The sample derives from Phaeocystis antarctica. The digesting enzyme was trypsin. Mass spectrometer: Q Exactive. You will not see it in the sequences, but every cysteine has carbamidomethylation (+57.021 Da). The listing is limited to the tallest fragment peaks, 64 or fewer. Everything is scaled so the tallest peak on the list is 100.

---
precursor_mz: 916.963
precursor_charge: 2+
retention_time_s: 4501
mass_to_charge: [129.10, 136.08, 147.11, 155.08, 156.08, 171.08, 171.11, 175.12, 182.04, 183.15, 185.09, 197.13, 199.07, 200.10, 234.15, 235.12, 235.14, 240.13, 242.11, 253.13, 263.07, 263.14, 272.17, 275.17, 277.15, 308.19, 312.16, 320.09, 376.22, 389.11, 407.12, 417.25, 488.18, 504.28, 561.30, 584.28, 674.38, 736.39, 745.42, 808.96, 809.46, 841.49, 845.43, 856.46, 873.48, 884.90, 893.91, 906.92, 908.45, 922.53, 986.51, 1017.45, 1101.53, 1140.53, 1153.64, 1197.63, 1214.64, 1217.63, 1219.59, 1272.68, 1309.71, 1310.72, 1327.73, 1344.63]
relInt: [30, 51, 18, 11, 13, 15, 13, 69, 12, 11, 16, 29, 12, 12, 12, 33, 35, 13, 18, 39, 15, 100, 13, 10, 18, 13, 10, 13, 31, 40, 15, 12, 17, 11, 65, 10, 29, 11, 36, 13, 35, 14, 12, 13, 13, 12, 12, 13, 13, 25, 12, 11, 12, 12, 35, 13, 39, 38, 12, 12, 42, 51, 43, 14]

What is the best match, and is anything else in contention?
1. DM(ox)GSVLNNIQALGSAAQK - 0.99

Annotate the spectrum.
y1-H2O 129.10; y1 147.11; b2-CH4SO 199.07; b2 263.07; y2 275.17; b3 320.09; b4-H2O 389.11; b4 407.12; y4 417.25; b5-H2O 488.18; y5 504.28; y6 561.30; y7 674.38; y8 745.42; y9-NH3 856.46; y9 873.48; p-NH3(2+) 908.45; y12 1214.64; y13-H2O 1309.71; y13-H2O+i 1310.72; y13 1327.73

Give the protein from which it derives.
Calponin-homology (CH) domain-containing protein (PANT1444_LOCUS6584, A0A7S0EBS0), residues 161 to 178.

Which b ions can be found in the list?
b2, b3 and b4.